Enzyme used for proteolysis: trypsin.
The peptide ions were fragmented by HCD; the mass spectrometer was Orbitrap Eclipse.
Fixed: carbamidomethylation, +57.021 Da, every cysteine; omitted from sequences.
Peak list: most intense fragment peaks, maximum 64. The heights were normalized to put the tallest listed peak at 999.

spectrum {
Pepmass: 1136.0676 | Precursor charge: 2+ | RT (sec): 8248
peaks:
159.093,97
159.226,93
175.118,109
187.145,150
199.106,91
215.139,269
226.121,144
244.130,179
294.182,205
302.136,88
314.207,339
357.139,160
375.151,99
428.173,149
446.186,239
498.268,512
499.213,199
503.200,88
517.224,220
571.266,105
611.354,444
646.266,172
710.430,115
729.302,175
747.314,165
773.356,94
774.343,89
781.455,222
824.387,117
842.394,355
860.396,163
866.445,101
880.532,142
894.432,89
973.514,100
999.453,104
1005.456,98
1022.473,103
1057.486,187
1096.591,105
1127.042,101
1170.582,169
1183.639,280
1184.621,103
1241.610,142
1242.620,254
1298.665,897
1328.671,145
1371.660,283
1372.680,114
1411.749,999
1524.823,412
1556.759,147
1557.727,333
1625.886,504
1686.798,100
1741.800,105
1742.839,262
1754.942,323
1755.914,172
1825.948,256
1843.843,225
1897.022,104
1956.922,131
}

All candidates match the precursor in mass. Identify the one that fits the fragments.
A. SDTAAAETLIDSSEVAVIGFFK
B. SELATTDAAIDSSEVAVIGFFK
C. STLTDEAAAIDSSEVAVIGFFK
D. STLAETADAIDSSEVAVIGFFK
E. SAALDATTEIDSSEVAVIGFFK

Select A (SDTAAAETLIDSSEVAVIGFFK). Compare the matched b and y ions: 21 for A, 11 for B, 11 for C, 11 for D and 11 for E.

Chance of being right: 99%
What each peak is:
* 187.15 = int(TL-CO)
* 215.14 = int(TL)
* 226.12 = int(TAA-H2O)
* 244.13 = int(TAA)
* 294.18 = y2
* 302.14 = int(AET)
* 357.14 = b4-H2O
* 375.15 = b4
* 428.17 = b5-H2O
* 446.19 = b5
* 498.27 = y4
* 499.21 = b6-H2O
* 517.22 = b6
* 611.35 = y5
* 646.27 = b7
* 710.43 = y6
* 729.30 = b8-H2O
* 747.31 = b8
* 781.46 = y7
* 842.39 = b9-H2O
* 860.40 = b9
* 880.53 = y8
* 1096.59 = y10
* 1183.64 = y11
* 1298.67 = y12
* 1411.75 = y13
* 1524.82 = y14
* 1625.89 = y15
* 1754.94 = y16
* 1825.95 = y17
* 1897.02 = y18